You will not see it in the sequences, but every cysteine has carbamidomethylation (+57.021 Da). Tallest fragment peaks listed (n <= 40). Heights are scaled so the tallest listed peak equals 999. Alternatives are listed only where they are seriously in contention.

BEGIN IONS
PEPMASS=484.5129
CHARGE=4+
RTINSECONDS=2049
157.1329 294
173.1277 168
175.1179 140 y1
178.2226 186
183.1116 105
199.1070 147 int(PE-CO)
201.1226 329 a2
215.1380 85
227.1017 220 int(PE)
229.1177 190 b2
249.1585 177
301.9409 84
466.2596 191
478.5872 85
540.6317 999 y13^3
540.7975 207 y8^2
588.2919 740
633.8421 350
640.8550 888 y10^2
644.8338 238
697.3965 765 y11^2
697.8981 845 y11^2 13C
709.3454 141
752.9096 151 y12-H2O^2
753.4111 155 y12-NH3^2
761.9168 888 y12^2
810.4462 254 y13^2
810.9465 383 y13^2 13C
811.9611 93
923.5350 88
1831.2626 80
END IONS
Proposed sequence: LDSPELSLHERELLQR
Assignment confidence: fairly confident
Modified residues: none | Theoretical neutral mass: 1934.0221 Da | Precursor mass error: +0.2 ppm | Explained intensity: 68% | Backbone bonds with an ion: 7 of 15 | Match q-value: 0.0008 | Observed mass: 1934.022 Da | Stretches of unproven order: L1-D2, S7-L8, H9-Q15

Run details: Protein digestion was performed with trypsin. The measurements used Orbitrap Fusion Lumos as the mass spectrometer and HCD for fragmentation.